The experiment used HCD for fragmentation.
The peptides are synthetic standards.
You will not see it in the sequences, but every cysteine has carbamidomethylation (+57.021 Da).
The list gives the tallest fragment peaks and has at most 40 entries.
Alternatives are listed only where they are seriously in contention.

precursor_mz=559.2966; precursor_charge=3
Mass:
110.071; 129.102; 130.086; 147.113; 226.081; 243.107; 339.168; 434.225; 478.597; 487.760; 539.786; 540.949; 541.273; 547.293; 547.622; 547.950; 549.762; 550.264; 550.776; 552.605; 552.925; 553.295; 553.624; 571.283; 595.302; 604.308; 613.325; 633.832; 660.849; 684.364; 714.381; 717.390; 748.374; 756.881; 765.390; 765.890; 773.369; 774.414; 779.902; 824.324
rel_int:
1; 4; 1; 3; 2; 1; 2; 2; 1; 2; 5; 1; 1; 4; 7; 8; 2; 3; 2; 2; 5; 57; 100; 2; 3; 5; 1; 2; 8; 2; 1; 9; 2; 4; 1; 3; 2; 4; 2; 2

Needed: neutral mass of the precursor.
(m/z − 1.00728) × 3 = 1674.868 Da.

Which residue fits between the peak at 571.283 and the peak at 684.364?
A gap of 113.081 fits leucine or isoleucine (L/I), residue mass 113.084.

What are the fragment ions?
147.11 -> y1 | 434.23 -> y4 | 571.28 -> y5 | 684.36 -> y6 | 539.79 -> y9^2 | 604.31 -> y10^2 | 660.85 -> y11^2 | 717.39 -> y12^2 | 478.60 -> y12^3 | 774.41 -> y13^2 | 243.11 -> b2 | 765.39 -> b13^2 | 129.10 -> y1-H2O | 130.09 -> y1-NH3 | 595.30 -> y10-H2O^2 | 226.08 -> b2-NH3 | 339.17 -> b3-NH3 | 487.76 -> b8-H2O^2 | 613.33 -> b10-NH3^2 | 756.88 -> b13-NH3^2 | 553.62 -> precursor-NH3^3 | 110.07 -> Imm-H

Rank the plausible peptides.
- QNLLEHEKIHTGEK, high